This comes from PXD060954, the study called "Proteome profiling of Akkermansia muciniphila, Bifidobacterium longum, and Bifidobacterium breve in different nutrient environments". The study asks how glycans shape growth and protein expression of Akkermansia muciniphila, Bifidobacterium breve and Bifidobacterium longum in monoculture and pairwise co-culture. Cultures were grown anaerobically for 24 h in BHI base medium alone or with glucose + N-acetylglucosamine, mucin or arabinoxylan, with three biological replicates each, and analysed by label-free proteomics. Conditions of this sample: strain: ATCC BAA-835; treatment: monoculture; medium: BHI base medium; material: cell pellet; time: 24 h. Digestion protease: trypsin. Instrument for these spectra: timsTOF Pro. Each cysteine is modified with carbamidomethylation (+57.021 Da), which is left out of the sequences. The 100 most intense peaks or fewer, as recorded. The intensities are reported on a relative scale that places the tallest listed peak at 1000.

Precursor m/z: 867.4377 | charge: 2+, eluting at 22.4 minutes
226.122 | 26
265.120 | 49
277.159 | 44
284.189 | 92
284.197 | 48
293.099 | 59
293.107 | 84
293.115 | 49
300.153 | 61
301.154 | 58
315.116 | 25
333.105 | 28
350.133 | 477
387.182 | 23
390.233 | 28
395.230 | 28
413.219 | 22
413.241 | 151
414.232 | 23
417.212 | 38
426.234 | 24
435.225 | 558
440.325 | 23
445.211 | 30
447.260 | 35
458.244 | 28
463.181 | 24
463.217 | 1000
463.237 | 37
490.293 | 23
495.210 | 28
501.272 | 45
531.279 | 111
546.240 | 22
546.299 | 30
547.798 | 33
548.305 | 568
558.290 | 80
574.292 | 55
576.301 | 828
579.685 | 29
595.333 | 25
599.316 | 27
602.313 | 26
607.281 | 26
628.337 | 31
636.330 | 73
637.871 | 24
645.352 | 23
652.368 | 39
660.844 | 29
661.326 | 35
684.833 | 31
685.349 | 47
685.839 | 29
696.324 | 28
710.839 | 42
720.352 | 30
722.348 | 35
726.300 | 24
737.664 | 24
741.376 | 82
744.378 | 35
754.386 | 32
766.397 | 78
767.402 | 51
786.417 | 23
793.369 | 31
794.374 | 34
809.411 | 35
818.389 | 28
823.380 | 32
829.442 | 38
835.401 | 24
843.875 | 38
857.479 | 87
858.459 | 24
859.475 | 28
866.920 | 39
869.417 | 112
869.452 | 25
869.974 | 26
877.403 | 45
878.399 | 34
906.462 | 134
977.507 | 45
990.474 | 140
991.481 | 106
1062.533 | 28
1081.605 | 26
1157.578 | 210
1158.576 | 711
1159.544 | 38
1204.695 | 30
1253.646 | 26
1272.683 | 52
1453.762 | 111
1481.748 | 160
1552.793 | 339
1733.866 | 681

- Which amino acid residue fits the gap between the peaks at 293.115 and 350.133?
  They sit 57.018 apart, and that matches glycine (G) (residue mass 57.021).

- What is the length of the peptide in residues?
  The peptide has 16 residues.

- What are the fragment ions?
  574.292 y(5), 661.326 y(6) +S, 877.403 y(8) +ES, 990.474 y(9) +L, 1158.576 y(11) +PA, 636.330 y(12)++ +I, 293.115 b(2) +YE, 350.133 b(3) +G, 463.217 b(4) +I, 576.301 b(5) +I, 744.378 b(7) +PA, 857.479 b(8) +L, 684.833 b(13)++, 1481.748 b(14) +I, 741.376 b(14)++, 1552.793 b(15) +A, 1253.646 y(12)-H2O, 445.211 b(4)-H2O, 558.290 b(5)-H2O, 265.120 a(2), 435.225 a(4), 548.305 a(5), 1453.762 a(14), 1733.866 prec, 284.197 int. GII, 300.153 int. EGI, 878.399 y(8) isotope, 991.481 y(9) isotope

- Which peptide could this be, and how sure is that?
  YEGIIPALESSHAIAY - 0.99